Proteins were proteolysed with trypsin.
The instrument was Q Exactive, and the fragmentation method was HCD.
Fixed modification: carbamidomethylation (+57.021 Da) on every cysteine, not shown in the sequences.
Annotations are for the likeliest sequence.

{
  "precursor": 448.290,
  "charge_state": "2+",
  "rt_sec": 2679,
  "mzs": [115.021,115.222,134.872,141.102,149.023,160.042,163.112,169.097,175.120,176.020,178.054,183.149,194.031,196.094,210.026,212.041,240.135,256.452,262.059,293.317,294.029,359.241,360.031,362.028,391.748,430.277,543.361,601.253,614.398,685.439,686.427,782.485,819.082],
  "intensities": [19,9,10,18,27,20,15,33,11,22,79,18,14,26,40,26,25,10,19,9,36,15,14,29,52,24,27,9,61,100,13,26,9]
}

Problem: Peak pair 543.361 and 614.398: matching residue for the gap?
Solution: It works out to 71.037, which fits alanine (A) (residue mass 71.037).

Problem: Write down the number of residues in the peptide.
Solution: It contains 9 residues.

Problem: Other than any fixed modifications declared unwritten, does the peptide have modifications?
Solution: No reportable modification.

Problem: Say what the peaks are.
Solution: 175.120 y1, 183.149 a2, 240.135 internal PAA, 359.241 y3, 391.748 y8++, 430.277 y4, 543.361 y5, 614.398 y6, 685.439 y7, 782.485 y8

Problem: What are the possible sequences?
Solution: LPAALALAR 99%

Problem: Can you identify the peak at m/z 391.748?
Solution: The peak at m/z 391.748 belongs to y8++, i.e. the last 8 residues (PAALALAR), charge 2+.

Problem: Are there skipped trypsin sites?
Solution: Zero missed sites.

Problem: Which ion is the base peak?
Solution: m/z 685.439 = y7; the last 7 residues (AALALAR), charge 1+.